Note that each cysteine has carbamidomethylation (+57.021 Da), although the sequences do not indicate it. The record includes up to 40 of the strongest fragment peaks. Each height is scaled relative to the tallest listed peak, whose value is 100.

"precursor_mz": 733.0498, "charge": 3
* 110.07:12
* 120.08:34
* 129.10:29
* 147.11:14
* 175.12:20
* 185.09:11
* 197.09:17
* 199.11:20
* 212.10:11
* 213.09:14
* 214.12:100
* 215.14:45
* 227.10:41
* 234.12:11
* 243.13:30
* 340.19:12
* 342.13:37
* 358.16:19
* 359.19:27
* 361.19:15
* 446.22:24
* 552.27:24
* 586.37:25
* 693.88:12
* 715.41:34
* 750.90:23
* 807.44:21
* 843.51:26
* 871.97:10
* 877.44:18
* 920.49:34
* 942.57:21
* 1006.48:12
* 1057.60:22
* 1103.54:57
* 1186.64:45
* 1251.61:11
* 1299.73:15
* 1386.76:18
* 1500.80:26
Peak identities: 175.12 -> y1, 185.09 -> int DP-CO, 199.11 -> int PE-CO, 213.09 -> int DP, 215.14 -> a2, 227.10 -> int PE, 243.13 -> b2, 340.19 -> int PEI, 342.13 -> int EDP, 358.16 -> b3, 586.37 -> y5, 693.88 -> y12(2+), 715.41 -> y6, 750.90 -> y13(2+), 807.44 -> y14(2+), 843.51 -> y7, 871.97 -> y15(2+), 920.49 -> y16(2+), 942.57 -> y8, 1057.60 -> y9, 1186.64 -> y10, 1299.73 -> y11, 1386.76 -> y12, 1500.80 -> y13
Putative peptide: IEDPEINSIEDVKEGQLLR
Estimated confidence: 99%
Modifications: none
Formula: C94H157N25O35
Calculated mass: 2196.1274 Da
Matched intensity: 58%
Bond coverage: 14 of 18
Protein match: Protein RRP5 homolog (Pdcd11, Q6NS46)
Protein positions: 1321-1339
Precursor neutral mass: 2196.128 Da
Residues the ladder does not order: I1-E2, G15-L18
Likely co-fragmented peptide: VNFPENGFLSPDK [z=2] - 147.11 -> y1, 214.12 -> b2, 359.19 -> y3, 446.22 -> y4, 877.44 -> y8, 1006.48 -> y9, 1103.54 -> y10

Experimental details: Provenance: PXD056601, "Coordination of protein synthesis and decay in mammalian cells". Organism: Mus musculus. Enzyme used for proteolysis: trypsin. The peptide ions were fragmented by HCD; the mass spectrometer was Orbitrap Exploris 480.